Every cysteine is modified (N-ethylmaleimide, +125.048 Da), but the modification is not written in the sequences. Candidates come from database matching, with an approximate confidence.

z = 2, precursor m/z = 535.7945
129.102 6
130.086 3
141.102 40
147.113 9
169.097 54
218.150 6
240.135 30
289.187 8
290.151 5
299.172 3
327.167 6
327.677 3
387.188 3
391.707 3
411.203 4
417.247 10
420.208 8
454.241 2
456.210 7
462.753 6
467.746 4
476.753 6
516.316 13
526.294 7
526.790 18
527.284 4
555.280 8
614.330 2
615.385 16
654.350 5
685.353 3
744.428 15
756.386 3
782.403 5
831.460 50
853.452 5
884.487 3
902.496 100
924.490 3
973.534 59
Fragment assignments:
147.113 y1 +K
218.150 y2 +A
289.187 y3 +A
417.247 y4 +Q
516.316 y5 +V
615.385 y6 +V
744.428 y7 +E
831.460 y8 +S
902.496 y9 +A
973.534 y10 +A
169.097 b2 +PA
240.135 b3 +A
327.167 b4 +S
456.210 b5 +E
555.280 b6 +V
654.350 b7 +V
782.403 b8 +Q
853.452 b9 +A
924.490 b10 +A
129.102 y1-H2O
130.086 y1-NH3
884.487 y9-H2O
141.102 a2
299.172 a4
526.790 precursor-H2O++
527.284 precursor-NH3++
387.188 internal ASEV
Suggested sequence: PAASEVVQAAK
Confidence: confident
Formula: C46H79N13O16 | Monoisotopic mass: 1069.5768 Da | Precursor error: -2.2 ppm | Bonds covered: 10 of 10 | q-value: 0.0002 | Measured neutral mass: 1069.574 Da | Order not shown by the fragments: none

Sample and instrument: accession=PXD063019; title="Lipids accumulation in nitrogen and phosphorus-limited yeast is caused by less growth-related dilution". The study covers Yarrowia lipolytica and Rhodotorula toruloides. Sample details: strain: IFO0880; material: cells; method: label-free data-dependent acquisition, Orbitrap Fusion Lumos. Protease: trypsin. Fragmentation by HCD.